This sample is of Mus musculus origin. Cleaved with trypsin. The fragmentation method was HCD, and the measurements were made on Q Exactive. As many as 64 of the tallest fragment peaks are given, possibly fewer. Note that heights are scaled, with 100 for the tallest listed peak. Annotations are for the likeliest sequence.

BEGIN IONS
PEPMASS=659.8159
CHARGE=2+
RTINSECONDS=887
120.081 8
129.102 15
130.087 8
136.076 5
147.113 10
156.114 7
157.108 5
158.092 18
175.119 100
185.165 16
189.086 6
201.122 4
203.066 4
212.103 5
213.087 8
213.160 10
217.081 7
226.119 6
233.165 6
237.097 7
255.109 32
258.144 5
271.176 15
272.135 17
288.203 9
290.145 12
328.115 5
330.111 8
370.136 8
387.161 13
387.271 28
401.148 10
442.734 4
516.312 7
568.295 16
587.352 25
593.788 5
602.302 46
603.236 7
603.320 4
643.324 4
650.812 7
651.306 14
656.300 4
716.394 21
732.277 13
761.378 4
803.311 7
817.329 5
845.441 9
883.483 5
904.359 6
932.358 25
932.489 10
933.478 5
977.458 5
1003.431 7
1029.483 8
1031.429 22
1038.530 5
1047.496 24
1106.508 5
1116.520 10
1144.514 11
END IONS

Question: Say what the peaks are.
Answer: 175.119 = y1 +R, 288.203 = y2 +I, 387.271 = y3 +V, 516.312 = y4 +E, 587.352 = y5 +A, 716.394 = y6 +E, 845.441 = y7 +E, 1047.496 = y9 +DS, 602.302 = y10²⁺ +R, 272.135 = b2 +DR, 387.161 = b3 +D, 603.236 = b5 +SE, 732.277 = b6 +E, 803.311 = b7 +A, 932.358 = b8 +E, 1031.429 = b9 +V, 1144.514 = b10 +I, 157.108 = y1-H2O, 158.092 = y1-NH3, 271.176 = y2-NH3, 1029.483 = y9-H2O, 593.788 = y10-NH3²⁺, 255.109 = b2-NH3, 370.136 = b3-NH3, 904.359 = a8, 1003.431 = a9, 1116.520 = a10, 650.812 = precursor-H2O²⁺, 651.306 = precursor-NH3²⁺, 185.165 = int(VI-CO), 189.086 = int(SE-CO), 203.066 = int(DS), 213.160 = int(VI), 217.081 = int(SE)

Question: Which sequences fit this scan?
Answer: DRDSEEAEVIR [99%]

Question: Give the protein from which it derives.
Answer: Poly [ADP-ribose] polymerase 1 (Parp1, P11103), residues 804 to 814.

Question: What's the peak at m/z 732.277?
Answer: The ion b6 gives the peak at m/z 732.277; it corresponds to the first 6 residues (DRDSEE), charge 1+.

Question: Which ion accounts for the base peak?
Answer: You are looking at y1 at m/z 175.119, which corresponds to the last residue (R), charge 1+.